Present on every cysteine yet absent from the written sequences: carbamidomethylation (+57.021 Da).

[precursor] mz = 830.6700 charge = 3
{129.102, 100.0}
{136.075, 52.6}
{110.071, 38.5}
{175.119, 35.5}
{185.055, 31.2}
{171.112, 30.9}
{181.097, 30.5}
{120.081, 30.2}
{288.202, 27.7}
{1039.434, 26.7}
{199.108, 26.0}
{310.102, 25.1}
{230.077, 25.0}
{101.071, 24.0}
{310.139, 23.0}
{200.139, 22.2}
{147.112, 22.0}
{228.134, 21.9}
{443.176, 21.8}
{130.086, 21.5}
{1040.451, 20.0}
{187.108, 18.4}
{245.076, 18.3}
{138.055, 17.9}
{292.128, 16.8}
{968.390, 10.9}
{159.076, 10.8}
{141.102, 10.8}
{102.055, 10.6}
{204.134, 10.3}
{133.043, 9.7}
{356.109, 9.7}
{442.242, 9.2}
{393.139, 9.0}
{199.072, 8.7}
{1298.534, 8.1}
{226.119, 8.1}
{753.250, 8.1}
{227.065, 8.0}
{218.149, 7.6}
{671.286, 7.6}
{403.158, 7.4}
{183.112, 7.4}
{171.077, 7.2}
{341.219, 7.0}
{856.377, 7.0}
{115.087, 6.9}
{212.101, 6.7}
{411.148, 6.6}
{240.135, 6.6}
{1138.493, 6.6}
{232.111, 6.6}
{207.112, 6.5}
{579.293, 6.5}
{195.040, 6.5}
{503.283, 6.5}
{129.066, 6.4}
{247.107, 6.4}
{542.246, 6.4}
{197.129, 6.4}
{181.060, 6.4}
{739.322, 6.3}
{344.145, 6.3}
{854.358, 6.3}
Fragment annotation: 102.055 [E immonium], 110.071 [H immonium], 129.102 [y1-H2O], 130.086 [y1-NH3], 133.043 [C(cam) immonium], 136.075 [Y immonium], 147.112 [y1], 200.139 [y2-H2O], 218.149 [y2], 230.077 [b2], 310.102 [b3-NH3], 344.145 [internal EDV], 411.148 [b4-NH3], 442.242 [y4], 443.176 [internal PTED], 542.246 [internal PTEDV], 579.293 [y5], 671.286 [internal PTEDVE], 739.322 [y6], 968.390 [y8], 1039.434 [y9], 1138.493 [y10], 1298.534 [y11]
Top hit: DNPTEDVEYQ(+0.98)CVADNCHSHAK, 60% or DN(+0.98)PTEDVEYQCVADNCHSHAK, 35%
Source protein: Platelet endothelial cell adhesion molecule (PECAM1, P16284)
Protein positions: 466-486
Protein's organism: Homo sapiens

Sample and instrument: The sample under study is from Homo sapiens. Experimental condition: strain: HUVEC (primary human umbilical vein endothelial cells); material: endothelial cells; extract: cytoplasmic protein fraction; treatment: untreated control; method: Q Exactive, data-dependent acquisition, label-free. Digestion: trypsin. Ion dissociation was performed by HCD.